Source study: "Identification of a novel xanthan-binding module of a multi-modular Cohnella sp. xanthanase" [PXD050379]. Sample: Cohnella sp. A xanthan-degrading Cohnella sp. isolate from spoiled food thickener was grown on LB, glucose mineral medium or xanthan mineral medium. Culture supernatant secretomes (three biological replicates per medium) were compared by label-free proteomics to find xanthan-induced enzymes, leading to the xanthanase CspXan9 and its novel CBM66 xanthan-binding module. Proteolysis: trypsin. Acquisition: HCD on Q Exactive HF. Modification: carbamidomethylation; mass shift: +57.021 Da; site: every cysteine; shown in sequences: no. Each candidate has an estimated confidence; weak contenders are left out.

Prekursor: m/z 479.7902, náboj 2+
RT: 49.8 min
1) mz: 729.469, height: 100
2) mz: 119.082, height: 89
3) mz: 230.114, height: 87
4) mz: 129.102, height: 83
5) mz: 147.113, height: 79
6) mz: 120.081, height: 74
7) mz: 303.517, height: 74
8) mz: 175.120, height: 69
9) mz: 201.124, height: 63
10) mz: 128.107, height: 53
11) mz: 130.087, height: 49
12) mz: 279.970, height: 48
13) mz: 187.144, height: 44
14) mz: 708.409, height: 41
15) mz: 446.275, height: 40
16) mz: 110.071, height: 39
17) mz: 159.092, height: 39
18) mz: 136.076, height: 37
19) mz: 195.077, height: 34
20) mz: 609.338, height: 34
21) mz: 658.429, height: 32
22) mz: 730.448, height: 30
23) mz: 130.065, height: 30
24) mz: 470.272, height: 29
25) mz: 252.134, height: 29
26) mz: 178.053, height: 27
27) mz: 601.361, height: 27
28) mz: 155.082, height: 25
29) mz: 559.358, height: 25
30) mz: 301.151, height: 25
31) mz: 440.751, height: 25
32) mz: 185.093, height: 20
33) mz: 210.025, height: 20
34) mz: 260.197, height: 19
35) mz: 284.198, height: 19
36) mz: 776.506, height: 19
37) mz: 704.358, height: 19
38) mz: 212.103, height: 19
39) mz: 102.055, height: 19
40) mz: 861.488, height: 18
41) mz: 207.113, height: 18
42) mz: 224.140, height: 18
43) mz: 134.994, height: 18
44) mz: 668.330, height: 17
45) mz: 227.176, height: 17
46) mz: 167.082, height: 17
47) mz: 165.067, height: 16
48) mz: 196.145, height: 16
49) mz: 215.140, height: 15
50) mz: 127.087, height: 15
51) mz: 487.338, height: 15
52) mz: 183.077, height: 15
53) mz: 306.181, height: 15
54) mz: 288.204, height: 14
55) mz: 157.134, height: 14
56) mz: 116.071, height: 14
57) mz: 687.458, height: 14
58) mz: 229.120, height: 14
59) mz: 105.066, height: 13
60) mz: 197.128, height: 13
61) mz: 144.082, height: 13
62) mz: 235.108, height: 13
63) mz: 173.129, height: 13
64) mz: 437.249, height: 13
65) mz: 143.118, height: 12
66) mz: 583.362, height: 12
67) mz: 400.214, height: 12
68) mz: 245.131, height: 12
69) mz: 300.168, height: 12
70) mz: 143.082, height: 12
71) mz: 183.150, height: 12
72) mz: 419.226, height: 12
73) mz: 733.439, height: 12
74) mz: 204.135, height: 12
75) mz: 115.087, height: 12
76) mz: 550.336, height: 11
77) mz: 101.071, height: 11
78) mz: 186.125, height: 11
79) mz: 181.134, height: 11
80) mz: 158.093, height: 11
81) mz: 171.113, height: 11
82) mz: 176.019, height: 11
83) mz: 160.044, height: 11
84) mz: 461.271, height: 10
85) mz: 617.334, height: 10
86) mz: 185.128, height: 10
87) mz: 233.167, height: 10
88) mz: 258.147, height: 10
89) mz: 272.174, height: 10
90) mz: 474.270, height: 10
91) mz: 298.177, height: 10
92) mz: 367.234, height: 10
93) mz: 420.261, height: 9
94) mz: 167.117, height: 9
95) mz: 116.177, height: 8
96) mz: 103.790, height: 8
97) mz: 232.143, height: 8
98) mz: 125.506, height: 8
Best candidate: TQAVIWLK (almost certain)
Intensity explained: 27%; Bond coverage: 6 of 7
Peak identities:
- y1, 147.113
- y2, 260.197
- y3, 446.275
- y4, 559.358
- y5, 658.429
- y6, 729.469
- b2, 230.114
- b3, 301.151
- b4, 400.214
- y1-H2O, 129.102
- y1-NH3, 130.087
- b2-H2O, 212.103
- internal-AVI, 284.198
- immonium Q, 101.071
- immonium W, 159.092